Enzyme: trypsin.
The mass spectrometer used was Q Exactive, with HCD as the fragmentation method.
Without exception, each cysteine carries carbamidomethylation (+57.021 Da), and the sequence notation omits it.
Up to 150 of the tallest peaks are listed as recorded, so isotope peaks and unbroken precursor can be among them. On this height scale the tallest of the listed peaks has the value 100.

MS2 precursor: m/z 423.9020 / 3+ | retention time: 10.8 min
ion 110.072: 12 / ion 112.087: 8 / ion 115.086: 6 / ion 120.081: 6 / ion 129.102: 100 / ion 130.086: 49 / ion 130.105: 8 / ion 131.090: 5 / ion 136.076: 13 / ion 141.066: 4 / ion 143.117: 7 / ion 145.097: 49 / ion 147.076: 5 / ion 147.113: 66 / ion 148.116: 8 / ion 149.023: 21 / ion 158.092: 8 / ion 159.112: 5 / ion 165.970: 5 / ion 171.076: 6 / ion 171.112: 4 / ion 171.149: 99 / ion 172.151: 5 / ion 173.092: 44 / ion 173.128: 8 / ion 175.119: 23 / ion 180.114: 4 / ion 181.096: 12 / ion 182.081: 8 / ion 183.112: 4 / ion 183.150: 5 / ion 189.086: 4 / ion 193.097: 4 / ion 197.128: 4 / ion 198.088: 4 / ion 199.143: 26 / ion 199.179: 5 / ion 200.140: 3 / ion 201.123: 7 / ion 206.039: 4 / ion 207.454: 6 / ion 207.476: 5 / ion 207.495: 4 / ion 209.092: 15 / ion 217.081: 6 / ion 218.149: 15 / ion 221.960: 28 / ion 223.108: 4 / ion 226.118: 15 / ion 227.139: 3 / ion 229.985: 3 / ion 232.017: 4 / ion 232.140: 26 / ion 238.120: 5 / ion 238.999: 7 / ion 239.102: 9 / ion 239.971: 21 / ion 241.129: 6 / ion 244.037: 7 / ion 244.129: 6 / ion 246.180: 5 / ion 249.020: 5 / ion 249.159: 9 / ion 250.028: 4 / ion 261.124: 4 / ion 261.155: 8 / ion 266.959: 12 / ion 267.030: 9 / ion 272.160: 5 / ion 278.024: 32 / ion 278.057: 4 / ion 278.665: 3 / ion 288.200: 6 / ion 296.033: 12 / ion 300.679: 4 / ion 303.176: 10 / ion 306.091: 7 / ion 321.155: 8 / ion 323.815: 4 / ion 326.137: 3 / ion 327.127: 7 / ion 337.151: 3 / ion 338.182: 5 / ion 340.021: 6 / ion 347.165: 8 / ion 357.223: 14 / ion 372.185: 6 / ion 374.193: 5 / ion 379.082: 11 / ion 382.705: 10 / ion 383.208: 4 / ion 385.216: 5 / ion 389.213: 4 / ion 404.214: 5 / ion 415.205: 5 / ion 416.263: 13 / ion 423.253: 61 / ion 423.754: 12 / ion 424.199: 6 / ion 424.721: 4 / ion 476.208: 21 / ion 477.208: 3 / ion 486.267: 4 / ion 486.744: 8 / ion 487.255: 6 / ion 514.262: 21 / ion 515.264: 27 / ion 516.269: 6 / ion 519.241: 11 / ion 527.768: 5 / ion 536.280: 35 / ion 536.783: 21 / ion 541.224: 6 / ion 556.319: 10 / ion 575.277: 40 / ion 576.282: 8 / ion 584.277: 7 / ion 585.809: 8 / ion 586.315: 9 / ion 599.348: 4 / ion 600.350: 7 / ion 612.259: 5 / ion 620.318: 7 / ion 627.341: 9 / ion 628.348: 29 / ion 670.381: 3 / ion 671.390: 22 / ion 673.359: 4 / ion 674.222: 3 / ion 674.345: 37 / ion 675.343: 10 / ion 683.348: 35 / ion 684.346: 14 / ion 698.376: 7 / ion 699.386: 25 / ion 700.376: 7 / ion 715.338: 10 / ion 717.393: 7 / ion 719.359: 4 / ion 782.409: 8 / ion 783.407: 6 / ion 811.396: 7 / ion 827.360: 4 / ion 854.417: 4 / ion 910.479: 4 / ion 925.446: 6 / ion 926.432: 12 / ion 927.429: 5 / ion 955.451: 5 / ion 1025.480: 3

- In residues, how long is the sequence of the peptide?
  12 residues.

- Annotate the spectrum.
  y1 (147.11) | y2 (261.16) | y3 (389.21) | y7 (715.34) | y9²⁺ (486.74) | y10²⁺ (536.28) | y11²⁺ (585.81) | b2 (199.14) | y1-H2O (129.10) | y1-NH3 (130.09) | y2-NH3 (244.13) | y3-NH3 (372.19) | y8-NH3 (854.42) | y9-NH3 (955.45) | y10-NH3²⁺ (527.77) | a2 (171.15) | int PGGD (327.13) | int VTR (357.22) | immonium R-NH3 (112.09) | y1-H2O isotope (130.11) | y1-NH3 isotope (131.09) | y1 isotope (148.12) | a2 isotope (172.15) | y10²⁺ isotope (536.78) | y11²⁺ isotope (586.32)

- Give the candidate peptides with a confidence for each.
  VVVTRPGGDQNK
Estimated confidence: near certain, 99%

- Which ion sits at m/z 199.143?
  m/z 199.143 represents b2, namely the first 2 residues (VV), charge 1+.

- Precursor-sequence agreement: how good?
  Referenced to the computed m/z of 423.9018, the error is +0.4 ppm.

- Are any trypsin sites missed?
  None present.